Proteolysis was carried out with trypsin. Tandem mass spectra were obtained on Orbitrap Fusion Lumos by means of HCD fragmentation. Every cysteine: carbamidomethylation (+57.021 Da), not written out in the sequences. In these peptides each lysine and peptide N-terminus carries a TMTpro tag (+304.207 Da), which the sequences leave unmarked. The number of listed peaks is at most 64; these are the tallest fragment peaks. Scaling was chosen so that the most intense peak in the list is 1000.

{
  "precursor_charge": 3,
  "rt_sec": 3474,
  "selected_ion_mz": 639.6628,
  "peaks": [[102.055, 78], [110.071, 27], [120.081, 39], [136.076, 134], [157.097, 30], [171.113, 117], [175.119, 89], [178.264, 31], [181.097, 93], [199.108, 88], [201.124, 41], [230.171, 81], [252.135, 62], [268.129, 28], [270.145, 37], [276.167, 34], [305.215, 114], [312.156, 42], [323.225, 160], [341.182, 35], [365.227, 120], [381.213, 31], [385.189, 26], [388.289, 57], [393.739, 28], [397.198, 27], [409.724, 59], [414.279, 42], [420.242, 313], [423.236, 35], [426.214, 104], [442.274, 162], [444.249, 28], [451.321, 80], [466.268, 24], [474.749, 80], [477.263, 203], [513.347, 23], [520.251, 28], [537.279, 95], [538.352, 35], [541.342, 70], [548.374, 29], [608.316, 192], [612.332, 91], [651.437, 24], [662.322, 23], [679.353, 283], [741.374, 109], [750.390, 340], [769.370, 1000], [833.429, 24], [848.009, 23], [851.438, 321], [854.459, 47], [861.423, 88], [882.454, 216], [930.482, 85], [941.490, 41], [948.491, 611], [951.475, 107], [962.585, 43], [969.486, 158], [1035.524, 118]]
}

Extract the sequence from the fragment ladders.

Precursor: m/z 639.6628; charge: 3+; neutral mass: 1915.967 Da.

Reading from the C-terminal end, the y series starts at water plus a proton (19.018):
y1 175.119: +156.101 = R
y2 276.167: +101.048 = T
y3 423.236: +147.069 = F
y4 537.279: +114.043 = N
y5 608.316: +71.037 = A
y6 679.353: +71.037 = A
y7 750.390: +71.037 = A
y8 851.438: +101.048 = T
y9 948.491: +97.053 = P
y10 1035.524: +87.033 = S
Last y ion to whole peptide (MH+): 881.45 = a gap, left open

b-ion series, N-terminus onward, starting at 1.007 (a proton):
b1 420.242: +419.235 = perhaps D, after taking off the terminal +304.21
b2 477.263: +57.021 = G
b4 769.370: +292.107 = perhaps E + Y (order unknown)
b5 882.454: +113.084 = L/I
b6 969.486: +87.032 = S

Result: [419.235 Da]G[292.107 Da]LSPTAAANFTR, incomplete where a mass is shown. Leu and Ile weigh the same, so both are written L.

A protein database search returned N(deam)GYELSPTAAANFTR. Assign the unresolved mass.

419.235 = (tmtpro)-N(deam) (calculated 419.234)
292.107 = YE (calculated 292.106)
The peptide's calculated mass is 1915.960 Da.

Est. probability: 0.99
Ion assignments:
immonium E: 102.055
immonium F: 120.081
immonium Y: 136.076
int PT-CO: 171.113
y1+: 175.119
int PT-H2O: 181.097
int PT: 199.108
int LS: 201.124
int PTA-H2O: 252.135
int PTA: 270.145
y2+: 276.167
cleaved tag: 305.215
int PTAA: 341.182
b1+: 420.242
y3+: 423.236
y9++: 474.749
b2+: 477.263
y4-NH3+: 520.251
y4+: 537.279
y5+: 608.316
a3+: 612.332
y6-NH3+: 662.322
y6+: 679.353
a4+: 741.374
y7+: 750.390
b4+: 769.370
y8-H2O+: 833.429
y8+: 851.438
a5+: 854.459
b5+: 882.454
y9-H2O+: 930.482
a6+: 941.490
y9+: 948.491
b6-H2O+: 951.475
b6+: 969.486
y10+: 1035.524